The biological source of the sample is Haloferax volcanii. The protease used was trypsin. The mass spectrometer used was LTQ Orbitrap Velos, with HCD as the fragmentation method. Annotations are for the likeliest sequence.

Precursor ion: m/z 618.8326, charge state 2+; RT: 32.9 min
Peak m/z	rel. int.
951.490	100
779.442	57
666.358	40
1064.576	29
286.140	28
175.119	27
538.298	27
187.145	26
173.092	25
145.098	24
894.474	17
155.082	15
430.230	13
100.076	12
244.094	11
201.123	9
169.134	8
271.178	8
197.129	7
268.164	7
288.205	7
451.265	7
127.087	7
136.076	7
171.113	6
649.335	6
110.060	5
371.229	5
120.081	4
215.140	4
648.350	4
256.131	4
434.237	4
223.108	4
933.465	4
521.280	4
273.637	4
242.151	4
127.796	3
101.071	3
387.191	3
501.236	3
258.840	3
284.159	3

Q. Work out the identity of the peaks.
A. 101.071 [immonium Q], 136.076 [immonium Y], 145.098 [a2], 155.082 [b2-H2O], 171.113 [internal-LG], 173.092 [b2], 175.119 [y1], 187.145 [internal-TL-CO], 197.129 [internal-TL-H2O], 215.140 [internal-TL], 242.151 [internal-IQ], 268.164 [b3-H2O], 271.178 [y2-NH3], 286.140 [internal-LGD], 288.205 [y2], 387.191 [internal-TLGD], 434.237 [y3-NH3], 451.265 [y3], 538.298 [y4], 648.350 [y5-H2O], 649.335 [y5-NH3], 666.358 [y5], 779.442 [y6], 894.474 [y7], 951.490 [y8], 1064.576 [y9]

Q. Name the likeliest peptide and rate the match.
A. {"ATLGDIQSYLR": "secure, 99%"}

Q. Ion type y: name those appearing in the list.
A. y1, y2, y3, y4, y5, y6, y7, y8 and y9.